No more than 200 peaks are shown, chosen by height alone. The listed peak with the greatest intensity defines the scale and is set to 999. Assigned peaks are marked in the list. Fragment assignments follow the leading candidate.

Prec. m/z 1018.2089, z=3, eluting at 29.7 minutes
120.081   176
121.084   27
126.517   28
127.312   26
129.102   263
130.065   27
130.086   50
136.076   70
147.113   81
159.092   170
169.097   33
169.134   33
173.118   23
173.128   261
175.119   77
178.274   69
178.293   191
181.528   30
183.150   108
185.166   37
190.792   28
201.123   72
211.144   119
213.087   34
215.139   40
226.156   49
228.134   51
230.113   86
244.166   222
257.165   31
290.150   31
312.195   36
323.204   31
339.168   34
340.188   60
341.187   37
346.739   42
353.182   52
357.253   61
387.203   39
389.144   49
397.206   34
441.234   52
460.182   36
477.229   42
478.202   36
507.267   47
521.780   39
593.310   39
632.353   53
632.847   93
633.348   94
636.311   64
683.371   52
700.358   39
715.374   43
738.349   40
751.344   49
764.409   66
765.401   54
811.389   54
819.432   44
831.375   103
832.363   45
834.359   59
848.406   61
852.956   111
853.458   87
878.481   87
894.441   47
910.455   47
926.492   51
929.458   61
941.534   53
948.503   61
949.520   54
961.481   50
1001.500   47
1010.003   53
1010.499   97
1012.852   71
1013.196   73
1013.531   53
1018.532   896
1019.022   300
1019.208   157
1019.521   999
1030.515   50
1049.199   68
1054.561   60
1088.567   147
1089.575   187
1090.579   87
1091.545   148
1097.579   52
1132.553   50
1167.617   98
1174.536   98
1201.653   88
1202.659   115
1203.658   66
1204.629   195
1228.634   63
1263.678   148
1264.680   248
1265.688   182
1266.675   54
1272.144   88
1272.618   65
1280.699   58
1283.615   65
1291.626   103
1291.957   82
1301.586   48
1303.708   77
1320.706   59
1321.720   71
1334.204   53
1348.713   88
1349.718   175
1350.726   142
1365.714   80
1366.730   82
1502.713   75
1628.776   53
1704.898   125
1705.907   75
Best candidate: unassigned
Neutral mass: 3051.605 Da

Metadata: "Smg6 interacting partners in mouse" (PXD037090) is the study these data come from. Species: Mus musculus. Sample details: material: chromatoid body from testis; genotype: control (Smg6 floxed, Ngn3-Cre negative); extract: DDX4 immunoprecipitation (chromatoid body isolation). Protein digestion was performed with trypsin. Acquired on LTQ Orbitrap Elite with HCD.